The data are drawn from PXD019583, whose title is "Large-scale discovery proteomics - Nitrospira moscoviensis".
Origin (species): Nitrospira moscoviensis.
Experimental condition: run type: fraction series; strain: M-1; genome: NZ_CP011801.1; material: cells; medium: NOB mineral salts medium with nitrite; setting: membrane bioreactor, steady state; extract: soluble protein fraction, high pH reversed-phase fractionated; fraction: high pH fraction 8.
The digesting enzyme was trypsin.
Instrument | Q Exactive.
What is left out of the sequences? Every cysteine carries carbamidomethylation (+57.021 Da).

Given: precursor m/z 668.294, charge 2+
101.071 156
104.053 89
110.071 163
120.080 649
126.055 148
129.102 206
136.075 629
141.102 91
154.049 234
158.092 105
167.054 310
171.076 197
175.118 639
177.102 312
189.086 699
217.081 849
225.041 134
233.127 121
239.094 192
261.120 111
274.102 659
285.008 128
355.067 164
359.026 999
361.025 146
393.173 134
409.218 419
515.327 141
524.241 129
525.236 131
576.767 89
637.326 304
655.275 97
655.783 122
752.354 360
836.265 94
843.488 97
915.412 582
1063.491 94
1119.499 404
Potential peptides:
1. SEGFYDLDAYR 0.99
Modified residues: none
Bonds covered: 8 of 10
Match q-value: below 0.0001
From protein: Uncharacterized protein (NITMOv2_3622, A0A0K2GGQ1)
Location: 110-120
Taxon: Nitrospira moscoviensis
Precursor neutral mass: 1334.573 Da
Residues the ladder does not order: S1-E2, A9-Y10
Matched peaks: 120.080 = F immonium | 136.075 = Y immonium | 158.092 = y1-NH3 | 175.118 = y1 | 189.086 = a2 | 217.081 = b2 | 274.102 = b3 | 409.218 = y3 | 524.241 = y4 | 637.326 = y5 | 752.354 = y6 | 915.412 = y7 | 1119.499 = y9